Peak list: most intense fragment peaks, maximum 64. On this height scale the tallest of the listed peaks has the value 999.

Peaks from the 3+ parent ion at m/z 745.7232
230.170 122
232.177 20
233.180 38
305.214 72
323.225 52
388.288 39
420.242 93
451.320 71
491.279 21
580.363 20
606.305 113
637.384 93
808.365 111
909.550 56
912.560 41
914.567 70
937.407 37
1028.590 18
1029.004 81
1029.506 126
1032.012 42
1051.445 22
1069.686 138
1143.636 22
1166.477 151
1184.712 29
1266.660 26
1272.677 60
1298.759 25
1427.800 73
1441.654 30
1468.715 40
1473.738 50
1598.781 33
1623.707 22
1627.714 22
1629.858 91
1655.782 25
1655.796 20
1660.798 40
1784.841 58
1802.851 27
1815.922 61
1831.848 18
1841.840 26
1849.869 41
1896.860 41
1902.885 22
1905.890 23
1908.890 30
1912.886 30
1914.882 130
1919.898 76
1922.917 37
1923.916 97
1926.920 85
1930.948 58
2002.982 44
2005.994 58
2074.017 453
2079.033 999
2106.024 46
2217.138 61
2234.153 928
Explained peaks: intact tag at 305.214 | b1 at 420.242 | y1 at 451.320 | b2 at 491.279 | y2 at 580.363 | b3 at 606.305 | y3 at 637.384 | b5 at 808.365 | b6 at 937.407 | b7 at 1051.445 | y4 at 1069.686 | b8 at 1166.477 | y5 at 1184.712 | y6 at 1298.759 | y7 at 1427.800 | b9 at 1598.781 | y9 at 1629.858 | b10 at 1655.796 | b11 at 1784.841 | y11 at 1815.922
Call: [TMTpro]-DADSDENDK[TMTpro]GEK[TMTpro] (confident, 99%)
Modifications: a TMTpro tag on the N-terminus, a TMTpro tag on K9 and a TMTpro tag on K12; Molecular formula: C74[13C]21H154N18[15N]6O36; Calculated mass: 2234.1484 Da; Error: -0.3 ppm; Protein match: Pumilio homolog 1 (Pum1, A6ISP6); Residues: 244-255; Measured neutral mass: 2234.148 Da; Order not fixed by the main ion series: S4-D5

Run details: The sample was prepared from Rattus norvegicus. Experimental condition: material: hippocampus; time: young adult (8 weeks old at start); tmt mix: ethanol gavage and water gavage rats; fraction: 12. The protease used was trypsin. MS used: Q Exactive HF.